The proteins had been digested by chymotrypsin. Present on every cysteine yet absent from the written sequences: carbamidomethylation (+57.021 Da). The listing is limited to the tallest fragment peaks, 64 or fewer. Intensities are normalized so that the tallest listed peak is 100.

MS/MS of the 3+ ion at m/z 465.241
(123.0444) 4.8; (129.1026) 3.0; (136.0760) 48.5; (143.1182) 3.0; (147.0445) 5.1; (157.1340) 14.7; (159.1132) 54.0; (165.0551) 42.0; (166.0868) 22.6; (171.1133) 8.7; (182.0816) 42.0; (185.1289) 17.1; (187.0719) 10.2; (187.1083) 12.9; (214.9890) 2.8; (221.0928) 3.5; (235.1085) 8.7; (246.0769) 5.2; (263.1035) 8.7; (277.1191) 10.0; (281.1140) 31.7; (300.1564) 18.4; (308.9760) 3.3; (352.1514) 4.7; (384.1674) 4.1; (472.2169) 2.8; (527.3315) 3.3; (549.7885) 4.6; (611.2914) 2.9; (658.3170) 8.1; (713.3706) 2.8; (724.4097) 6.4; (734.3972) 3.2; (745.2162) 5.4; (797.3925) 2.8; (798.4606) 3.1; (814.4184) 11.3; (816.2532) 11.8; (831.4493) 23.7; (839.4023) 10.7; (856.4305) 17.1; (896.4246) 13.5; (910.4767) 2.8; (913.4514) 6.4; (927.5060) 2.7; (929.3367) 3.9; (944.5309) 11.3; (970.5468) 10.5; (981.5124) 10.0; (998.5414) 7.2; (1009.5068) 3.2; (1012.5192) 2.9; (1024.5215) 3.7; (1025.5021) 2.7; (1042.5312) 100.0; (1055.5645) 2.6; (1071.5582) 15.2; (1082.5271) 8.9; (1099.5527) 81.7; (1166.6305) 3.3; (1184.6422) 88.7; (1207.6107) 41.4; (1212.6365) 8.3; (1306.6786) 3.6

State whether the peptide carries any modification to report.
No modification to report.

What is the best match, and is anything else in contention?
SVAERDRLDGLY
Confidence in the match: 99%
Next best: none

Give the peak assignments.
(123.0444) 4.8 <none>; (129.1026) 3.0 <none>; (136.0760) 48.5 <imm(Y)>; (143.1182) 3.0 <VA-CO internal>; (147.0445) 5.1 <none>; (157.1340) 14.7 <none>; (159.1132) 54.0 <a2>; (165.0551) 42.0 <none>; (166.0868) 22.6 <none>; (171.1133) 8.7 <VA internal>; (182.0816) 42.0 <y1>; (185.1289) 17.1 <none>; (187.0719) 10.2 <none>; (187.1083) 12.9 <b2>; (214.9890) 2.8 <none>; (221.0928) 3.5 <none>; (235.1085) 8.7 <none>; (246.0769) 5.2 <none>; (263.1035) 8.7 <none>; (277.1191) 10.0 <none>; (281.1140) 31.7 <none>; (300.1564) 18.4 <VAE internal>; (308.9760) 3.3 <none>; (352.1514) 4.7 <none>; (384.1674) 4.1 <none>; (472.2169) 2.8 <AERD internal>; (527.3315) 3.3 <none>; (549.7885) 4.6 <none>; (611.2914) 2.9 <none>; (658.3170) 8.1 <b6>; (713.3706) 2.8 <none>; (724.4097) 6.4 <none>; (734.3972) 3.2 <none>; (745.2162) 5.4 <none>; (797.3925) 2.8 <b7-NH3>; (798.4606) 3.1 <none>; (814.4184) 11.3 <b7>; (816.2532) 11.8 <none>; (831.4493) 23.7 <none>; (839.4023) 10.7 <none>; (856.4305) 17.1 <none>; (896.4246) 13.5 <none>; (910.4767) 2.8 <b8-NH3>; (913.4514) 6.4 <none>; (927.5060) 2.7 <b8>; (929.3367) 3.9 <none>; (944.5309) 11.3 <none>; (970.5468) 10.5 <none>; (981.5124) 10.0 <none>; (998.5414) 7.2 <none>; (1009.5068) 3.2 <none>; (1012.5192) 2.9 <none>; (1024.5215) 3.7 <b9-H2O>; (1025.5021) 2.7 <b9-NH3>; (1042.5312) 100.0 <b9>; (1055.5645) 2.6 <none>; (1071.5582) 15.2 <a10>; (1082.5271) 8.9 <b10-NH3>; (1099.5527) 81.7 <b10>; (1166.6305) 3.3 <none>; (1184.6422) 88.7 <a11>; (1207.6107) 41.4 <y10>; (1212.6365) 8.3 <b11>; (1306.6786) 3.6 <y11>

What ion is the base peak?
The ion at m/z 1042.5312 is b9, corresponding to the first 9 residues (SVAERDRLD), charge 1+.

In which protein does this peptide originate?
Succinate dehydrogenase [ubiquinone] iron-sulfur subunit, mitochondrial (sdhb-1, Q09545), residues 187 to 198 (not unique: other genes encoding it, 1).